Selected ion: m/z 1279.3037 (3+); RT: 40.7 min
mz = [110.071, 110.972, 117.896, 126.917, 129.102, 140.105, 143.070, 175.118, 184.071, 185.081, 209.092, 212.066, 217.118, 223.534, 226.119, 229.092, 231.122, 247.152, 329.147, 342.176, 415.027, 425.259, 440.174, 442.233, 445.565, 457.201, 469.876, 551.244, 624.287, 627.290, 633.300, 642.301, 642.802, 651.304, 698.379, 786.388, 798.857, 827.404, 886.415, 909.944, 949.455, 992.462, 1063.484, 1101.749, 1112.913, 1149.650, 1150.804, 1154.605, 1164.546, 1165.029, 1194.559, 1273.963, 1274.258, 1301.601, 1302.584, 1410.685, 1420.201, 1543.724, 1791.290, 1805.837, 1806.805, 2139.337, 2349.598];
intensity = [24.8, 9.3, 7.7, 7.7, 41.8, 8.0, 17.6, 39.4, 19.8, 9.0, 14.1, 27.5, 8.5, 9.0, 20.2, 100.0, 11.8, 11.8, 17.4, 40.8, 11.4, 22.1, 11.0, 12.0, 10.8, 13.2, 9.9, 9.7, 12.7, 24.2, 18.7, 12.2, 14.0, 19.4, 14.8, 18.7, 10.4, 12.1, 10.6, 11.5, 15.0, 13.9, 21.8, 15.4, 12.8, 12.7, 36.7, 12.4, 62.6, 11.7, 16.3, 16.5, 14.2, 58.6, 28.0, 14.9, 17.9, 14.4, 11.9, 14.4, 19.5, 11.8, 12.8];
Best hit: NNIDKLEGDHQLIQEALVFDNKHTNYTMEHIR, 0.90
Elemental formula: C166H259N49O54S
Backbone bonds with an ion: 14 of 31
Source protein: Alpha-actinin-2 (Actn2, Q9JI91)
Location: 690-721
Neutral mass: 3834.889 Da
Annotation: 110.07 Imm-H; 175.12 y1; 212.07 b2-NH3; 229.09 b2; 329.15 int(QEA); 342.18 b3; 425.26 y3; 440.17 b4-NH3; 457.20 b4; 624.29 b11-NH3++; 642.30 y10-H2O++; 642.80 y10-H2O++ isotope; 651.30 y10++; 698.38 b6; 786.39 y6; 909.94 b16++; 949.46 y7; 1063.48 y8; 1164.55 y9; 1301.60 y10; 1410.69 y23-NH3++; 1543.72 y12; 1805.84 y14

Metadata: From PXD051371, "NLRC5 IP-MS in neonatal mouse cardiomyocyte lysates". The sample is from Mus musculus. Digestion enzyme: trypsin. These are HCD spectra acquired on Q Exactive HF.